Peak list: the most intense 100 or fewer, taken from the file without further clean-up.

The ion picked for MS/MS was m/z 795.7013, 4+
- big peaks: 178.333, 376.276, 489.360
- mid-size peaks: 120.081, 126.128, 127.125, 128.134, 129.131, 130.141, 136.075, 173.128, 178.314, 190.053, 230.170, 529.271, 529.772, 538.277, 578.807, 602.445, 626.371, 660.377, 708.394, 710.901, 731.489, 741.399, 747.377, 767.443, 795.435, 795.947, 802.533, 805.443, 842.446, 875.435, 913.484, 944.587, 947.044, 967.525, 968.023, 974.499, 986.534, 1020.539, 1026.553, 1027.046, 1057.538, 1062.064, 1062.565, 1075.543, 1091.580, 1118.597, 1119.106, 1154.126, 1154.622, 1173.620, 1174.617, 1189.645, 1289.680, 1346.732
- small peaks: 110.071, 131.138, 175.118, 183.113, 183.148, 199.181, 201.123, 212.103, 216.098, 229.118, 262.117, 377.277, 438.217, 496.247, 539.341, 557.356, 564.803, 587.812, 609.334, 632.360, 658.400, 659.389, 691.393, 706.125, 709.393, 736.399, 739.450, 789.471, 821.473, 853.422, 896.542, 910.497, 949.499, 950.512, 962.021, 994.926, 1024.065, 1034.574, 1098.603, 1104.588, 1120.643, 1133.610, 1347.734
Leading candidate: (tmt)-SK(lac)DDQVTVIGAGVTLHEALAAAELLK(tmt) (more likely than not)
Measured neutral mass: 3178.776 Da
Identified fragments: 376.276 is y1; 489.360 is y2; 128.134 is reporter ion; 529.271 is b7-H2O 2+; 230.170 is cleaved tag; 127.125 is reporter ion; 1062.565 is b18 2+ M+1; 875.435 is b5; 578.807 is b8-H2O 2+; 602.445 is y3; 1062.064 is b18 2+; 1118.597 is b19 2+; 129.131 is reporter ion; 1057.538 is b7-H2O; 1026.553 is b17 2+; 731.489 is y4; 1154.622 is b20 2+ M+1; 1174.617 is b8; 747.377 is b4; 538.277 is b7 2+; 1075.543 is b7; 529.772 is b7-H2O 2+ M+1; 944.587 is y7; 1027.046 is b17 2+ M+1; 126.128 is reporter ion; 130.141 is reporter ion; 802.533 is y5; 974.499 is b6; 1189.645 is b21 2+; 1119.106 is b19 2+ M+1; 173.128 is int VT-CO; 1154.126 is b20 2+; 947.044 is y17 2+; 708.394 is b11 2+; 1289.680 is b23 2+; 377.277 is y1 M+1; 131.138 is reporter ion; 962.021 is b16 2+; 183.113 is int VT-H2O; 201.123 is int VT; 587.812 is b8 2+; 438.217 is b5 2+; 110.071 is immonium H

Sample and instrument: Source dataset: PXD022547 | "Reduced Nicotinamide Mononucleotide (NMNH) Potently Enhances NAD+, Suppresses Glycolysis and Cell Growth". Source organism: Homo sapiens. Sample conditions: material: cultured cells. The proteins underwent trypsin digestion. Instrument: Orbitrap Fusion Lumos (fragmentation by HCD).